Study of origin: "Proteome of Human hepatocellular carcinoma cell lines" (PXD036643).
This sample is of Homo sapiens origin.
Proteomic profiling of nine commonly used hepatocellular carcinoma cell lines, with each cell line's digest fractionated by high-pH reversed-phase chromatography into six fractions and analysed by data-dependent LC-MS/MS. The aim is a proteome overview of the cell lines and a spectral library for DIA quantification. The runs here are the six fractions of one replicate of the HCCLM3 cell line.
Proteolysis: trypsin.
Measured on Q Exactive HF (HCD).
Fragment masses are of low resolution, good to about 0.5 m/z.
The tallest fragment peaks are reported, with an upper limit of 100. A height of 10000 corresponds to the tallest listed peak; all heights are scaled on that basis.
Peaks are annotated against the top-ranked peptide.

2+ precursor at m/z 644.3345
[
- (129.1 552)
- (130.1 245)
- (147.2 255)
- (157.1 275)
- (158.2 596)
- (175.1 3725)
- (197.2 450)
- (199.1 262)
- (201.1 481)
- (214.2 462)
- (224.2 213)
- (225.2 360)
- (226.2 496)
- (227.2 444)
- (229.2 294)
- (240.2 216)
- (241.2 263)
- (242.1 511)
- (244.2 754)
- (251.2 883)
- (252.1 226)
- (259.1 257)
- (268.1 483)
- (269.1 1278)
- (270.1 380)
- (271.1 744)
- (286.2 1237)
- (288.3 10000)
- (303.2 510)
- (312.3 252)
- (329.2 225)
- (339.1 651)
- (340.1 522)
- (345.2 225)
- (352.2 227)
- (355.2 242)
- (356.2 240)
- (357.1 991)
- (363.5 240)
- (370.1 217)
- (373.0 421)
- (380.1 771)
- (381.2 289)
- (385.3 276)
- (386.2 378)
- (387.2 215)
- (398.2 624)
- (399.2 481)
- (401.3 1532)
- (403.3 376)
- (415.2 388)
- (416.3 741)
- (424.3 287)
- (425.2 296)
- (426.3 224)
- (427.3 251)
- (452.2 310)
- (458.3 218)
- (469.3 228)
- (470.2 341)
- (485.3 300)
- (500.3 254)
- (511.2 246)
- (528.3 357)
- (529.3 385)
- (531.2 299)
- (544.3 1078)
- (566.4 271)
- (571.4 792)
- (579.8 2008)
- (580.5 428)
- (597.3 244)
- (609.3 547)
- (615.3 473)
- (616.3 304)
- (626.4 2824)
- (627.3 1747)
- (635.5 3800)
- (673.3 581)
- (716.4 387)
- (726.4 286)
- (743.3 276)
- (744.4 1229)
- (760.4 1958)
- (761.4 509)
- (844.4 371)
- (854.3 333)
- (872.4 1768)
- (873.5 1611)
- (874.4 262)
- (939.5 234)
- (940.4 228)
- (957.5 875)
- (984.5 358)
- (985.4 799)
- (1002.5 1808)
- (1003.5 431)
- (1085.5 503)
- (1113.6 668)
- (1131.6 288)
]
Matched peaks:
- y1 +R, 175.1
- y2 +Q, 303.2
- y3 +I, 416.3
- y4 +Q, 544.3
- y5 +E, 673.3
- y6 +S, 760.4
- y7 +L, 873.5
- y8 +E, 1002.5
- y9 2+ +R, 579.8
- b2 +ER, 286.2
- b3 +E, 415.2
- b4 +L, 528.3
- b5 +S, 615.3
- b6 +E, 744.4
- b7 +Q, 872.4
- b9 +IQ, 1113.6
- y1-H2O, 157.1
- y6-NH3, 743.3
- y8-H2O, 984.5
- b2-H2O, 268.1
- b2-NH3, 269.1
- b4-NH3, 511.2
- b5-H2O, 597.3
- b6-H2O, 726.4
- b7-H2O, 854.3
- a4, 500.3
- a8, 957.5
- precursor-H2O 2+, 635.5
- y6 isotope, 761.4
- y7 isotope, 874.4
- y8 isotope, 1003.5
Potential peptides:
1) ERELSEQIQR - 0.99
Elemental formula: C52H90N18O20
Explained intensity: 42%
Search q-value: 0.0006
From protein: Ezrin (EZR, P15311)
Species: Homo sapiens
Termini: one end was not made by the enzyme
Residues whose order the peaks leave open: none